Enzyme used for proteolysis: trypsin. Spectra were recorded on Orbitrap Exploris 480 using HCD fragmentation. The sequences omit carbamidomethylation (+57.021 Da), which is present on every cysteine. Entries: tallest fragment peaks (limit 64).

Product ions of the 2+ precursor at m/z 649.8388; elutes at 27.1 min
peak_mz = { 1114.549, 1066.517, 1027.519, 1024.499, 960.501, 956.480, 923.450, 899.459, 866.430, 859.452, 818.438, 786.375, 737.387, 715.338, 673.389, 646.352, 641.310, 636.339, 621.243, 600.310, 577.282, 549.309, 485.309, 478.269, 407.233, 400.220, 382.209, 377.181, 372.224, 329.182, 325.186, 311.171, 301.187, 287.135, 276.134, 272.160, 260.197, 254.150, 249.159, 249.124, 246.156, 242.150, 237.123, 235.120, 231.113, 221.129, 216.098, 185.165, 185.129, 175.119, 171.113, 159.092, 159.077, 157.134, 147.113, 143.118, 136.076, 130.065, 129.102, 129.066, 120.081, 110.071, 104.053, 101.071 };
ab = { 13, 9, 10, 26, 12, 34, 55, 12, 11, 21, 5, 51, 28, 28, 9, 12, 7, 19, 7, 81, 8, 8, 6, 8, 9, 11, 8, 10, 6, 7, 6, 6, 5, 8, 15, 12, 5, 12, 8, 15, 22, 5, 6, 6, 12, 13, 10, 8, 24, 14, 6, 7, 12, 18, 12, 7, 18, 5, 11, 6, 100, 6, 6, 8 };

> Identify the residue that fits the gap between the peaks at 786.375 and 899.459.
The spacing of 113.084 matches leucine or isoleucine (L/I), whose residue mass is 113.084.

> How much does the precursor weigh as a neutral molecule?
1297.663 Da, obtained as 2 × (m/z − 1.00728).

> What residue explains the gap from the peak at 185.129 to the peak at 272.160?
They sit 87.031 apart, and that matches serine (S) (residue mass 87.032).

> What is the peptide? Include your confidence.
LASAGLADPAADAR - 0.99

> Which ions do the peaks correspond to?
a2 (157.134) | y1 (175.119) | b2 (185.129) | int(SAG) (216.098) | int(AGL) (242.150) | y2 (246.156) | b3-H2O (254.150) | b3 (272.160) | int(ASAG) (287.135) | b4-H2O (325.186) | int(SAGL) (329.182) | a5 (372.224) | b5-H2O (382.209) | b5 (400.220) | y6 (600.310) | y7 (715.338) | y8 (786.375) | y9 (899.459) | y10 (956.480) | y11 (1027.519) | y12 (1114.549)

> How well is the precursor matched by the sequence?
A theoretical m/z of 649.8386 puts the error at +0.3 ppm.

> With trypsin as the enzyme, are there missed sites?
Missed cleavages: none.

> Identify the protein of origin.
Peptide ligase PGM1-related protein (OHA16_01765, A0ABZ1TTV2, Kitasatospora purpeofusca), residues 363 to 376.